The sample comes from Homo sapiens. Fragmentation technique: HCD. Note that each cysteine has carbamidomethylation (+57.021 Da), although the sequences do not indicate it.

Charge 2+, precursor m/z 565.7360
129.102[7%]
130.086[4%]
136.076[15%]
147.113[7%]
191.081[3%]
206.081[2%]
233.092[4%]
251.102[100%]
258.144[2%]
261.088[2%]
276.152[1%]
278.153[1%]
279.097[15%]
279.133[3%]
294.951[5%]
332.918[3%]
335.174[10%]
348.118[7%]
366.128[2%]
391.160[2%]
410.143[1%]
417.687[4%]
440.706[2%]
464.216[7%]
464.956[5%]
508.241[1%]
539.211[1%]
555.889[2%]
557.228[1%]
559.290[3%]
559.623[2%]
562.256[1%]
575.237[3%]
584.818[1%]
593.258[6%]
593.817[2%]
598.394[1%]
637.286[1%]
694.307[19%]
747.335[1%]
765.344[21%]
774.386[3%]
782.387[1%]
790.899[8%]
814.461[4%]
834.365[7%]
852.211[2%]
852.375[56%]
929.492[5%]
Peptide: DYSATEEGMK
Estimated confidence: confident, 99%
Competing matches: none
PTMs: none
Precursor mass error: -2.0 ppm
Bonds covered: 8 of 9
Taxon: Homo sapiens
Observed mass: 1129.457 Da
Annotation:
y1-18	129.10
y1-17	130.09
immonium Y	136.08
y1	147.11
a2	251.10
b2-18	261.09
y2	278.15
b2	279.10
y3	335.17
b3-18	348.12
b3	366.13
y8-18^2	417.69
y4	464.22
precursor-17^2	557.23
y5	593.26
y6	694.31
y7-18	747.34
y7	765.34
y8-18	834.37
y8	852.38